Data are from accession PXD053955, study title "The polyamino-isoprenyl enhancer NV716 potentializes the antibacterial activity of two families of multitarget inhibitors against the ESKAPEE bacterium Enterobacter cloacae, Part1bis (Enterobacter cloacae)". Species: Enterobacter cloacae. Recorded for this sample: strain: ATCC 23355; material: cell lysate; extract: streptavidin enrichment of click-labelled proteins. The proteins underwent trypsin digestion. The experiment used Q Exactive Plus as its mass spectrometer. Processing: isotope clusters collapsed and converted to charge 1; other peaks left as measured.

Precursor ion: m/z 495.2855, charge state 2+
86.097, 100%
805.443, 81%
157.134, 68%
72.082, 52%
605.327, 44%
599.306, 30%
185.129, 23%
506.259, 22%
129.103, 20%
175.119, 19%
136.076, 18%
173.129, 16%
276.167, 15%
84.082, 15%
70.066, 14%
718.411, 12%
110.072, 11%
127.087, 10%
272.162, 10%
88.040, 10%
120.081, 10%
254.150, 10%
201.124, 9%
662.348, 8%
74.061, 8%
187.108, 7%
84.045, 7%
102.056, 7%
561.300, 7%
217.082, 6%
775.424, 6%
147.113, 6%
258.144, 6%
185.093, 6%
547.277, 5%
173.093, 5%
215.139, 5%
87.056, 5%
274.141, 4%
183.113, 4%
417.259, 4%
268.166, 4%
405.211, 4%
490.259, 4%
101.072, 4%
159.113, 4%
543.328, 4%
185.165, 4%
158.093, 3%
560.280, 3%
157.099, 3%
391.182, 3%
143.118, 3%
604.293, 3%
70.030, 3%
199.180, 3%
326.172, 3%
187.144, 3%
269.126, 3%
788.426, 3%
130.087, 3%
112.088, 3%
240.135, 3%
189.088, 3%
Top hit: AISIVTETR, probability 99%
Modifications: none
Share of listed intensity explained: 65%
Backbone bonds with an ion: 7 of 8
Precursor neutral mass: 988.556 Da
Residues whose order the peaks leave open: A1-I2
Ion assignments: y1 (175.119), y2 (276.167), y3 (405.211), y4 (506.259), y5 (605.327), y6 (718.411), y7 (805.443), b2 (185.129), b3 (272.162), y1-NH3 (158.093), b3-H2O (254.150), a2 (157.134), int. IS-CO (173.129), int. IS-H2O (183.113), int. IS (201.124), immonium V (72.082), immonium T (74.061), immonium E-H2O (84.045), immonium L/I (86.097), immonium E (102.056), immonium R-NH3 (112.088)